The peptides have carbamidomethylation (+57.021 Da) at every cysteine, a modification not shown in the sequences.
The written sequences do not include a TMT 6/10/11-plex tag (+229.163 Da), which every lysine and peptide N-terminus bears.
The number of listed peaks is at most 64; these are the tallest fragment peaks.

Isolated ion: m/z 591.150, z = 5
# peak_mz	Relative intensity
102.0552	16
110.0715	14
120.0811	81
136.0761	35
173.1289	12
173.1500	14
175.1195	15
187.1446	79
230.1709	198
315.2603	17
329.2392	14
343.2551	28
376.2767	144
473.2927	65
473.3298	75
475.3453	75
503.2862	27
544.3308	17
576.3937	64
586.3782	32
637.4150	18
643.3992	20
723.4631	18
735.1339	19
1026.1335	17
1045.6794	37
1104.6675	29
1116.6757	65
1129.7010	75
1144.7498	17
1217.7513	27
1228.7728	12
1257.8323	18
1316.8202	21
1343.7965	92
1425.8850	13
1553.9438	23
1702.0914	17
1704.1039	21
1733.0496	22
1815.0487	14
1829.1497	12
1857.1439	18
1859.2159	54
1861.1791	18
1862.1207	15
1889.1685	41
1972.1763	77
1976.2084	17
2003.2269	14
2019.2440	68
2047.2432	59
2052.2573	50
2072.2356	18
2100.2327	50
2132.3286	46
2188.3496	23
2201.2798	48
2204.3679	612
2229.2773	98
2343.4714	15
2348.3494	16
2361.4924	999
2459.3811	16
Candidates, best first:
1. VSGLGEKVDVGKDQEFTVK (confidence 0.99)
PTMs: only the fixed ones
Calculated mass: 2950.7151 Da
Share of listed intensity explained: 32%
Cleavages seen: 14 of 18
Species: Homo sapiens
Observed mass: 2950.714 Da
Order not fixed by the main ion series: S2-G3, E6-K7, V10-K12
Explained peaks: immonium E 102.0552, immonium F 120.0811, intact tag 230.1709, b1 329.2392, y1 376.2767, b3 473.2927, y2 475.3453, internal GEK 544.3308, y3 576.3937, b4 586.3782, b5 643.3992, y4 723.4631, b7 1129.7010, b8 1228.7728, b9 1343.7965, a12 1829.1497, b12 1857.1439, b13 1972.1763, a14 2072.2356, b14 2100.2327, a15 2201.2798, b15 2229.2773, y15-H2O 2348.3494, b17-H2O 2459.3811

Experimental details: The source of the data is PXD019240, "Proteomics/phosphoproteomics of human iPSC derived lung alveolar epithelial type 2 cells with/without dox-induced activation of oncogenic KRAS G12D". Organism of origin: Homo sapiens. Sample conditions: strain: iPSC line with NKX2-1 GFP and SFTPC tdTomato reporters; material: iPSC-derived alveolar epithelial type 2 cells; genotype: doxycycline-inducible KRAS G12D in AAVS1; extract: whole proteome; tmt mix: doxycycline vs vehicle. Protein cleavage by trypsin. Instrument = Q Exactive HF-X. Where isotope peaks gave a fragment's charge, it was converted to its singly charged m/z.